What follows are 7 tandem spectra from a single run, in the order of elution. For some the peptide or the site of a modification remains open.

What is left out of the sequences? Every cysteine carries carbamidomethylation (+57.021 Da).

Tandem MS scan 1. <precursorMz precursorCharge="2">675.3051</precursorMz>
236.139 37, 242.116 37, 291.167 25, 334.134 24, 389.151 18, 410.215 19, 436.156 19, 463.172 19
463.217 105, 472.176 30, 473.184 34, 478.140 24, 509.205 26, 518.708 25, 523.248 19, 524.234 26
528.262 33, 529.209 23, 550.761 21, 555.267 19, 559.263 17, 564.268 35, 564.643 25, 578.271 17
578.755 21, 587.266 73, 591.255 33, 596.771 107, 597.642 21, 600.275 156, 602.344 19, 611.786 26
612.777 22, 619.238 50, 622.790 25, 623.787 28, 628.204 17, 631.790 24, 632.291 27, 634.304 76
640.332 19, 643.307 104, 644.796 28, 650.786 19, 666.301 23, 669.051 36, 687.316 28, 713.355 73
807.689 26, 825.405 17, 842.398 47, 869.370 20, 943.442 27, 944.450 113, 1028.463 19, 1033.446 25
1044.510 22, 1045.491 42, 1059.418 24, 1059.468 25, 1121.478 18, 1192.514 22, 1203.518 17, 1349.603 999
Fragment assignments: 1349.603 -> precursor, 600.275 -> y(6), 463.217 -> y(5), 643.307 -> precursor-CH4SO 2+, 587.266 -> y(11)-H2O 2+, 713.355 -> y(7), 619.238 -> b(6)-H2O, 842.398 -> y(8), 242.116 -> b(3)-CH4SO, 632.291 -> y(12) 2+ iso1, 943.442 -> y(9), 622.790 -> y(12)-H2O 2+, 291.167 -> y(3), 631.790 -> y(12) 2+, 666.301 -> precursor-H2O 2+, 1044.510 -> y(10), 869.370 -> b(8)-H2O, 389.151 -> b(4)-H2O, 1203.518 -> b(12)
Peptide call: SAM(+15.99)TTEIHGDGSK - 99%
Formula: C53H88N16O23S | Theoretical neutral mass: 1348.5929 Da | Mass error: +2.0 ppm | Bonds covered: 9 of 12

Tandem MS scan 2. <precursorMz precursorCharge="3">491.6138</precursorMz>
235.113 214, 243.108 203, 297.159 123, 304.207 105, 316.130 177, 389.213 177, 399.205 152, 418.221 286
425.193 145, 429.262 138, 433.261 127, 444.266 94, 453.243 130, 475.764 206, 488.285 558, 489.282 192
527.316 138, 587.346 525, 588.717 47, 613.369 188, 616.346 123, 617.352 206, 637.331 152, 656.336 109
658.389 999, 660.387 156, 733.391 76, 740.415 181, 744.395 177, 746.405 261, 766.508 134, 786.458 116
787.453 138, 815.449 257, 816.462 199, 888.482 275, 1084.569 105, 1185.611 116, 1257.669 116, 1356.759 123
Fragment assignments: 658.389 -> y(8), 488.285 -> y(6), 587.346 -> y(7), 815.449 -> b(9), 243.108 -> GGAG internal, 744.395 -> b(8), 787.453 -> a(9), 616.346 -> b(6), 786.458 -> y(10)
Peptide call: KLMTAAAGAAVGGAGVK - 90%
Formula: C63H113N19O19S | Theoretical neutral mass: 1471.8181 Da | Mass error: +1.0 ppm | Bonds covered: 6 of 16

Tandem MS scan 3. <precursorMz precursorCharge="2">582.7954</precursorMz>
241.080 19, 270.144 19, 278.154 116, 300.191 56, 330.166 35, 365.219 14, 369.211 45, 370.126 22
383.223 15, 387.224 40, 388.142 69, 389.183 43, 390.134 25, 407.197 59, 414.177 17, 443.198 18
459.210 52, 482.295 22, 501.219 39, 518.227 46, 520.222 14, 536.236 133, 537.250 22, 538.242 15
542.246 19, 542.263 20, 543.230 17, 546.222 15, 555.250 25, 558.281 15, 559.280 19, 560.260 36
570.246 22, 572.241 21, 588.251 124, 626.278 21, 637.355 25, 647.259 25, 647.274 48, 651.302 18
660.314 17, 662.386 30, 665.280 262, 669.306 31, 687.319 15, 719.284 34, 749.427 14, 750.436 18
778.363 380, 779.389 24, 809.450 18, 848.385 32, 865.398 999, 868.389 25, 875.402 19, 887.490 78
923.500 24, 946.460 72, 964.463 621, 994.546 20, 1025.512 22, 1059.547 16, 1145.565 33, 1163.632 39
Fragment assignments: 865.398 -> y(7), 964.463 -> y(8), 778.363 -> y(6), 665.280 -> y(5), 536.236 -> y(4), 278.154 -> y(2), 946.460 -> y(8)-H2O, 407.197 -> y(3), 300.191 -> b(3), 459.210 -> SLEE internal, 647.274 -> y(5)-H2O, 518.227 -> y(4)-H2O, 369.211 -> b(4)-H2O, 389.183 -> y(3)-H2O, 387.224 -> b(4), 501.219 -> LEEE internal, 330.166 -> SLE internal, 390.134 -> EEM internal, 482.295 -> b(5)-H2O, 1059.547 -> y(9)-H2O
Peptide call: SLVSLEEEMK - 50%; or SLVSIEEEMK - 50%

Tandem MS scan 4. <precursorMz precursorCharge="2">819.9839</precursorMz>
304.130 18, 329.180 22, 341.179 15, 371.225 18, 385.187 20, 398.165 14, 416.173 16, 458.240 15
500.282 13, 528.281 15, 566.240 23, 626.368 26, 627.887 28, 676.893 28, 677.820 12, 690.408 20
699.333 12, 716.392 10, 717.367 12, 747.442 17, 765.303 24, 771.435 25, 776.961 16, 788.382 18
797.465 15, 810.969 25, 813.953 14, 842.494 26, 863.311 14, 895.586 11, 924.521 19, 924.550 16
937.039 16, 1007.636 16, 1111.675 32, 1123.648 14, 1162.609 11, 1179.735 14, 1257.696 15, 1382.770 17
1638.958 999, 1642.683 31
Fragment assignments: 1111.675 -> y(10), 842.494 -> y(8), 810.969 -> precursor-H2O 2+, 329.180 -> b(3), 371.225 -> y(3)-H2O, 528.281 -> b(6), 797.465 -> b(8), 500.282 -> a(6)
Peptide call: SQLGAALRPGLSVEIK - 60%

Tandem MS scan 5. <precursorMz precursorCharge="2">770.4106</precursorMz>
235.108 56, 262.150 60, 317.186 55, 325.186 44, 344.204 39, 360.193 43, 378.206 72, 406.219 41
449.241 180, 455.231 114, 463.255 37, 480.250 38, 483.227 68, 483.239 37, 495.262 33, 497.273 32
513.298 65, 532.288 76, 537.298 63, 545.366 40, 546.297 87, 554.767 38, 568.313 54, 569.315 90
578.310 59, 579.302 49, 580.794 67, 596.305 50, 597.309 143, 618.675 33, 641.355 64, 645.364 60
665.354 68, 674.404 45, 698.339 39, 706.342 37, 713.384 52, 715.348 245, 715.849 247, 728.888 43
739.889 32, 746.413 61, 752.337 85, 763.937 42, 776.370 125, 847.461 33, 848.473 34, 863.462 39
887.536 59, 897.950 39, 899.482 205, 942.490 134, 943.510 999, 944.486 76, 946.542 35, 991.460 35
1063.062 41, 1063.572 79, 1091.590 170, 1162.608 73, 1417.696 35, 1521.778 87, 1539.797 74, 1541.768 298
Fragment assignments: 449.241 -> b(4), 1091.590 -> y(11), 546.297 -> y(11) 2+, 532.288 -> y(6), 1162.608 -> y(12), 378.206 -> b(3), 537.298 -> y(11)-H2O 2+, 746.413 -> y(8), 645.364 -> y(7), 568.313 -> a(5), 596.305 -> b(5), 360.193 -> b(3)-H2O, 847.461 -> y(9)
Peptide call: LTYAFPTTLGAASAR - 99%
Formula: C70H110N18O21 | Theoretical neutral mass: 1538.8093 Da | Mass error: -1.7 ppm | Bonds covered: 7 of 14

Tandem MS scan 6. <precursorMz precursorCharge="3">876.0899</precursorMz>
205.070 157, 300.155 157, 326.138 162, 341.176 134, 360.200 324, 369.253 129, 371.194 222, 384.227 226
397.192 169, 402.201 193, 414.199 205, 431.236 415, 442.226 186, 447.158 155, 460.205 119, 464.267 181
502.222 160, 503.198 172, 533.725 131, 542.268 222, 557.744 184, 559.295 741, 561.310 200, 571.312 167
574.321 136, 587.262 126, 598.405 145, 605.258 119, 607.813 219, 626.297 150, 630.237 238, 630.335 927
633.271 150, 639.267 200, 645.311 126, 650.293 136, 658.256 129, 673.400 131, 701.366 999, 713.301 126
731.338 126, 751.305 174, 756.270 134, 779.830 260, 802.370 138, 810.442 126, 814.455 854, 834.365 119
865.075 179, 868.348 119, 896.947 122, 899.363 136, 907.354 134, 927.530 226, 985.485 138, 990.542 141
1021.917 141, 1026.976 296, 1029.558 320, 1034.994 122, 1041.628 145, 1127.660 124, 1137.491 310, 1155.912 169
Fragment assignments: 701.366 -> y(8), 630.335 -> y(7), 814.455 -> y(9), 559.295 -> y(6), 431.236 -> y(4), 360.200 -> y(3), 1137.491 -> b(11), 927.530 -> y(10), 371.194 -> b(4), 542.268 -> y(6)-NH3, 464.267 -> y(10) 2+, 571.312 -> b(6), 369.253 -> LLAA internal, 731.338 -> b(7), 1127.660 -> y(12)
Peptide call: SPVSTVCMGM(+15.99)AASM(+15.99)GSLLLAAGAAGQR - 80%; or SPVSTVCM(+15.99)GMAASM(+15.99)GSLLLAAGAAGQR - 5%

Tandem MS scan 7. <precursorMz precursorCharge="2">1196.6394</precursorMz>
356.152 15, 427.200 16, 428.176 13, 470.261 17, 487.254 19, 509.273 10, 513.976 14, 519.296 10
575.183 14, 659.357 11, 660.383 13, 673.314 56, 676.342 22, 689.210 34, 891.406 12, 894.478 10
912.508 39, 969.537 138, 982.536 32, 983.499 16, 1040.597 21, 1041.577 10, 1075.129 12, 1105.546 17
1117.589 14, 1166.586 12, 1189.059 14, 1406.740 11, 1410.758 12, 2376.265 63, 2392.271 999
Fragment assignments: 2392.271 -> precursor, 969.537 -> y(10), 673.314 -> b(7), 912.508 -> y(9), 982.536 -> b(10), 487.254 -> b(5), 1117.589 -> y(23) 2+, 1410.758 -> y(15), 1406.740 -> b(15)-NH3
Peptide call: ASLSQADPVLGEALAGPGVQVAVDK - 90%
Formula: C104H174N28O36 | Theoretical neutral mass: 2391.2646 Da | Mass error: -0.1 ppm | Bonds covered: 6 of 24

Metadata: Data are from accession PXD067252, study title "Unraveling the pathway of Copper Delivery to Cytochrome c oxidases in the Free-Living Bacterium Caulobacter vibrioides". Derived from Caulobacter vibrioides NA1000. The protease here was trypsin. Acquisition was done on timsTOF Pro.